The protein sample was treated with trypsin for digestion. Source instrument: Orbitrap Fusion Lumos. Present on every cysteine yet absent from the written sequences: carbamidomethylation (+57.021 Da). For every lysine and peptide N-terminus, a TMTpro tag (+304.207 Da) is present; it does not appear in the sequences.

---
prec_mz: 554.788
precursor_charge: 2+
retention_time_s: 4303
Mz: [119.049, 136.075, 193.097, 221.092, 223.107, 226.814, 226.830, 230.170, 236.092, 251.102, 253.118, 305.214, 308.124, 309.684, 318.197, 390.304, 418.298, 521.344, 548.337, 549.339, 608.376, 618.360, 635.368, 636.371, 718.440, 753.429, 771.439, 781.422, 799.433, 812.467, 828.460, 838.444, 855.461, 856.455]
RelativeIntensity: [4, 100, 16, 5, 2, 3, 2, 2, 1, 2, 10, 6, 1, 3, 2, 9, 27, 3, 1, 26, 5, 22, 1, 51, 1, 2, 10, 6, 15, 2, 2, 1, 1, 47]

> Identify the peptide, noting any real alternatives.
{"LMSYGYA": "98%"}

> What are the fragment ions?
253.118 -> y2 +YA | 418.298 -> b1 +L | 549.339 -> b2 +M | 636.371 -> b3 +S | 799.433 -> b4 +Y | 856.455 -> b5 +G | 618.360 -> b3-H2O | 781.422 -> b4-H2O | 838.444 -> b5-H2O | 390.304 -> a1 | 521.344 -> a2 | 608.376 -> a3 | 771.439 -> a4 | 828.460 -> a5 | 193.097 -> int YG-CO | 221.092 -> int YG | 223.107 -> int SY-CO | 251.102 -> int SY | 308.124 -> int SYG | 136.075 -> immonium Y | 305.214 -> tag ion

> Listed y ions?
y2.

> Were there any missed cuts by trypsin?
None present.

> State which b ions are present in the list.
b1, b2, b3, b4 and b5.

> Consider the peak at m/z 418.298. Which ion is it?
The peak at m/z 418.298 is assigned to b1, which represents the first residue (L), charge 1+.